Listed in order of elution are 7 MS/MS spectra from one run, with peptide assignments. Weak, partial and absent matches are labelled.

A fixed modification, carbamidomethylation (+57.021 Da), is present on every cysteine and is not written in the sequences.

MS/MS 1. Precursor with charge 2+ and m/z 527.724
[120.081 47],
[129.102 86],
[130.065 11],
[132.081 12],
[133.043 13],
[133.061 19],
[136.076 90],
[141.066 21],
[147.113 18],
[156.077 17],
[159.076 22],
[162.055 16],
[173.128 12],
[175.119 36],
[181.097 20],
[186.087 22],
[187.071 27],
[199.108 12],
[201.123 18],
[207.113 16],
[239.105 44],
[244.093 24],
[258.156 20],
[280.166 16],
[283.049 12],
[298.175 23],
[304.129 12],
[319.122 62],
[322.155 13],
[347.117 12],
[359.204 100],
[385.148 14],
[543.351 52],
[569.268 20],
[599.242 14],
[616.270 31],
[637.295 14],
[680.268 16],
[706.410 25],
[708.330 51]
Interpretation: CWAYDPSR
Confidence: very likely, 95%
Competing matches: none
Monoisotopic mass: 1053.4338 Da
Protein match: Focal adhesion kinase 1 (PTK2, Q05397)
Fragment assignments:
* 133.043 = a1
* 136.076 = imm(Y)
* 175.119 = y1
* 319.122 = a2
* 347.117 = b2
* 359.204 = y3
* 637.295 = y5
* 708.330 = y6

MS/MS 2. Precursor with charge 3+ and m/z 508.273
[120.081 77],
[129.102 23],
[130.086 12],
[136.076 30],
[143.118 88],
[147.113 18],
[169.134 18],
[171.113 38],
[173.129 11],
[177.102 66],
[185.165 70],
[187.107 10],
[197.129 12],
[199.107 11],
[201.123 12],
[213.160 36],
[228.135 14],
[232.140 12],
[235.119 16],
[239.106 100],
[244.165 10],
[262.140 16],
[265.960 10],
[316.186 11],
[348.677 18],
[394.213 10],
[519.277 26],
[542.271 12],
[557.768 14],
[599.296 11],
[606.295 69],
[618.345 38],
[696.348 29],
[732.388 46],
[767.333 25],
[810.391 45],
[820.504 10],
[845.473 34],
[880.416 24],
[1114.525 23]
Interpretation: IVVPPHLGYGEEGR
Confidence: very likely, 90%
Competing matches: none
Monoisotopic mass: 1521.7940 Da
Protein match: Peptidyl-prolyl cis-trans isomerase FKBP9 (FKBP9, O95302)
Fragment assignments:
* 136.076 = imm(Y)
* 185.165 = a2
* 213.160 = b2
* 232.140 = y2
* 557.768 = y10++
* 606.295 = y11++
* 767.333 = y7
* 880.416 = y8
* 1114.525 = y10

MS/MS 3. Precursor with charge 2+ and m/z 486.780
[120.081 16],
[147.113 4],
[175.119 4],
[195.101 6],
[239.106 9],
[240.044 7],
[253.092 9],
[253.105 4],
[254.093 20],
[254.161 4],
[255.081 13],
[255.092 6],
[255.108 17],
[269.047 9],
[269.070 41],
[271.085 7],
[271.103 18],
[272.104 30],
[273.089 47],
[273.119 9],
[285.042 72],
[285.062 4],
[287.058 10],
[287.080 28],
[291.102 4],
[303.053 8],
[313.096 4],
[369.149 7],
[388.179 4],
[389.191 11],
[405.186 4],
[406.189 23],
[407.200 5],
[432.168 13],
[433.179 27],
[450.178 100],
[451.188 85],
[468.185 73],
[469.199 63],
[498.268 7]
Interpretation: INEWLGIK
Confidence: toss-up, 60%
Competing matches: none
Fragment assignments:
* 147.113 = y1

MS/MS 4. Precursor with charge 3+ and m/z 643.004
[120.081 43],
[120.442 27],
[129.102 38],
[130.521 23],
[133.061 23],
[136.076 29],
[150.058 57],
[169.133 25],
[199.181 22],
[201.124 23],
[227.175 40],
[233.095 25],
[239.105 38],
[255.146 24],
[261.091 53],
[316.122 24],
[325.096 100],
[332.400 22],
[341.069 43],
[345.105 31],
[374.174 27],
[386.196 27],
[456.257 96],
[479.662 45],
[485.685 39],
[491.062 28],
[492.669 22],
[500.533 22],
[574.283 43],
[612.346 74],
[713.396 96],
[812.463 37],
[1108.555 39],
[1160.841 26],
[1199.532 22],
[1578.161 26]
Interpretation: MELLQAEGATAVTGVPSPR
Confidence: very likely, 90%
Competing matches: none
Monoisotopic mass: 1925.9881 Da
Protein match: Myotonin-protein kinase (DMPK, Q09013)
Fragment assignments:
* 233.095 = a2
* 255.146 = y2-NH3
* 261.091 = b2
* 374.174 = b3
* 456.257 = y4
* 612.346 = y6
* 713.396 = y7
* 812.463 = y8

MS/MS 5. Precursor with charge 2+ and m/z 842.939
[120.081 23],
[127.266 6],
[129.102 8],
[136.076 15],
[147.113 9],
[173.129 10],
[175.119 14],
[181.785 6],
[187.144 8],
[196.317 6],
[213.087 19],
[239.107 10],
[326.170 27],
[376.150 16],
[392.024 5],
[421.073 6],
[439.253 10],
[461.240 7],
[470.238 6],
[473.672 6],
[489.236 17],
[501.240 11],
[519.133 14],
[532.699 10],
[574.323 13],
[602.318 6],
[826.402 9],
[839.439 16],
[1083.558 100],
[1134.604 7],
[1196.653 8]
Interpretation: YPDLLPFPQIPNDR
Confidence: very likely, 90%
Competing matches: none
Monoisotopic mass: 1683.8621 Da
Protein match: Sacsin (SACS, Q9NZJ4)
Fragment assignments:
* 120.081 = imm(F)
* 136.076 = imm(Y)
* 175.119 = y1
* 213.087 = int. PD
* 326.170 = int. PDL
* 376.150 = b3
* 439.253 = int. PDLL
* 461.240 = a4
* 470.238 = int. PFPQ
* 489.236 = b4
* 501.240 = y4
* 574.323 = a5
* 602.318 = b5
* 839.439 = y7
* 1083.558 = y9
* 1196.653 = y10

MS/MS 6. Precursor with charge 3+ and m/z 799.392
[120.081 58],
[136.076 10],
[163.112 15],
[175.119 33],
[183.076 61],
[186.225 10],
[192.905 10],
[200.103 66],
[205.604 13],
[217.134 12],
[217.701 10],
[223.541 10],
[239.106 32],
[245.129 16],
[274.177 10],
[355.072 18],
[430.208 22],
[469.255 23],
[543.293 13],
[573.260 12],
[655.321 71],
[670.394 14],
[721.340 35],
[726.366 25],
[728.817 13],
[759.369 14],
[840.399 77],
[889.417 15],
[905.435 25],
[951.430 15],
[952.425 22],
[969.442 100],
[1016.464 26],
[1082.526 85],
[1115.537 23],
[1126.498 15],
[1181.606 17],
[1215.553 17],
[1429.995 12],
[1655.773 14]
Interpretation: AQPFGQLTDEQVIENAGEFFR
Confidence: very likely, 90%
Competing matches: none
Monoisotopic mass: 2395.1444 Da
Protein match: Epithelial discoidin domain-containing receptor 1 (DDR1, Q08345)
Fragment assignments:
* 120.081 = imm(F)
* 175.119 = y1
* 183.076 = b2-NH3
* 200.103 = b2
* 217.134 = int. PF-CO
* 245.129 = int. PF
* 430.208 = int. QPFG
* 469.255 = y3
* 543.293 = int. PFGQL
* 655.321 = y5
* 840.399 = y7
* 951.430 = y8-H2O
* 969.442 = y8
* 1082.526 = y9
* 1215.553 = b11

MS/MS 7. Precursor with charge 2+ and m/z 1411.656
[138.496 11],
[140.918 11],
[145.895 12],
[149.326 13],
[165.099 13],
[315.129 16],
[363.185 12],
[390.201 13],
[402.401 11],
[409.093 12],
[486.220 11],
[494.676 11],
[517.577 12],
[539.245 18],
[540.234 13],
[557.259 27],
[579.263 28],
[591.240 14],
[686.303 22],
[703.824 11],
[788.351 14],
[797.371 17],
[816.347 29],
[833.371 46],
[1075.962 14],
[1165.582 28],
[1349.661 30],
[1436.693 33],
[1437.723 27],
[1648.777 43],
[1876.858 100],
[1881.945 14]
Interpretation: ELENAEFIPMPDSPSPLSAAFSESEK
Confidence: very likely, 90%
Competing matches: none
Monoisotopic mass: 2821.3004 Da
Protein match: Serine/threonine-protein kinase Nek9 (NEK9, Q8TD19)
Fragment assignments:
* 315.129 = int. ENA
* 363.185 = y3
* 390.201 = int. EFI
* 486.220 = b4
* 539.245 = b5-H2O
* 540.234 = b5-NH3
* 557.259 = b5
* 579.263 = y5
* 686.303 = b6
* 797.371 = y7
* 816.347 = b7-NH3
* 833.371 = b7
* 1165.582 = y11
* 1349.661 = y13
* 1436.693 = y14
* 1648.777 = y16
* 1876.858 = y18

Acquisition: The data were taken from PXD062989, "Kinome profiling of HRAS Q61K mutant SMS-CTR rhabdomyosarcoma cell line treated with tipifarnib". This sample is of Homo sapiens origin. Conditions of this sample: strain: SMS-CTR; material: rhabdomyosarcoma cell line; genotype: HRAS Q61K mutant; extract: multiplexed kinase inhibitor bead enrichment. For digestion, trypsin was used. For these measurements the instrument was Q Exactive HF and fragmentation was done by HCD.